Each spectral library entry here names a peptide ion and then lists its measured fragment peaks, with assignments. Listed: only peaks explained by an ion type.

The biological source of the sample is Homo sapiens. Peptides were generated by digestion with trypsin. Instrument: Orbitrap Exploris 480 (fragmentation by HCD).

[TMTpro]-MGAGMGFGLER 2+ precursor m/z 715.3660
"112.087","15.0" imm. R-NH3
"120.081","39.2" imm. F
"158.093","13.8" y1-NH3
"175.119","100.0" y1
"262.119","9.0" internal GFG
"287.135","12.9" y2-NH3
"304.162","7.8" y2
"305.215","29.8" intact tag
"408.260","10.7" a1
"436.255","19.0" b1
"457.240","6.0" y4-NH3
"474.267","10.3" y4
"493.276","7.3" b2
"564.313","8.8" b3
"621.335","28.8" b4
"661.332","6.7" y6-NH3
"678.357","9.6" y6
"752.375","10.0" b5
"809.396","30.2" b6
"849.392","5.4" y8-NH3
"866.419","10.4" y8
"928.470","5.2" a7
"937.454","8.1" y9
"956.464","6.4" b7
"977.449","6.2" y10-NH3
"994.477","27.2" y10
"1013.487","14.8" b8
Estimated probability: 0.99

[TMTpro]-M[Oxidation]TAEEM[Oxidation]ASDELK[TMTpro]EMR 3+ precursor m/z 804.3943
"112.087","16.1" imm. R-NH3
"158.093","15.1" y1-NH3
"175.119","100.0" y1
"305.215","75.2" intact tag
"306.160","72.7" y2
"435.203","14.5" y3
"452.250","17.2" b1
"489.299","12.2" b2-CH4SO
"555.319","39.3" y6^2+
"560.337","16.2" b3-CH4SO
"612.832","14.0" y7^2+
"624.335","21.4" b3
"689.379","34.0" b4-CH4SO
"691.868","14.6" y9^2+
"753.375","22.8" b4
"818.421","29.2" b5-CH4SO
"882.419","13.4" b5
"897.946","30.9" y13-CH4SO^2+
"929.947","11.6" y13^2+
"930.445","18.7" y13^2+ M+1
"1109.628","22.1" y6
"1311.689","31.0" y8
"1382.730","34.6" y9
"1465.771","18.3" y10-CH4SO
"1594.806","15.6" y11-CH4SO
"1723.850","13.1" y12-CH4SO
"1895.927","12.9" y14-CH4SO
Estimated probability: 0.99

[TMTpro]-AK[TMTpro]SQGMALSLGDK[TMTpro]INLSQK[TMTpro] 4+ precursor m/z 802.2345
"305.214","93.5" intact tag
"348.257","10.3" a1
"376.251","35.4" b1
"448.297","11.1" b3^2+
"451.320","100.0" y1
"540.837","27.8" b5^2+
"579.380","21.1" y2
"606.357","25.2" b6^2+
"641.877","38.1" b7^2+
"666.410","44.5" y3
"698.418","14.7" b8^2+
"741.935","13.3" b9^2+
"779.495","22.3" y4
"893.536","24.8" y5
"1006.620","18.8" y6
"1395.827","10.5" b8
Estimated probability: 0.99

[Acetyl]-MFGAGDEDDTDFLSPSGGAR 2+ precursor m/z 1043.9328
"112.087","3.4" imm. R-NH3
"120.081","100.0" imm. F
"146.064","4.2" a1
"157.098","6.1" internal SP-CO
"158.093","4.1" y1-NH3
"173.056","4.8" internal GD
"175.119","26.8" y1
"177.103","4.6" internal FG-CO
"185.093","4.8" internal SP
"186.088","4.2" internal GAG
"201.124","4.2" internal LS
"205.097","29.2" internal FG
"231.061","5.1" internal DD
"242.114","3.6" internal PSG
"244.093","8.2" internal AGD
"245.077","7.4" internal DE
"273.120","4.1" internal SGGA
"276.135","6.1" internal FGA
"301.115","10.5" internal GAGD
"302.099","3.9" internal GDE
"303.178","5.1" y3
"321.127","28.5" b2
"332.109","4.1" internal DDT
"343.173","5.5" y4-NH3
"360.105","4.5" internal DED
"360.199","11.0" y4
"373.137","3.2" internal AGDE
"378.148","29.5" b3
"430.206","3.4" y5-NH3
"527.257","14.8" y6-NH3
"544.284","68.2" y6
"613.305","3.5" y7-H2O
"631.316","55.8" y7
"744.399","18.4" y8
"891.468","33.5" y9
"1006.499","9.2" y10
"1107.547","14.6" y11
"1222.568","10.3" y12
"1337.599","7.1" y13
"1466.640","4.2" y14
"1638.683","3.4" y16
Estimated probability: 0.99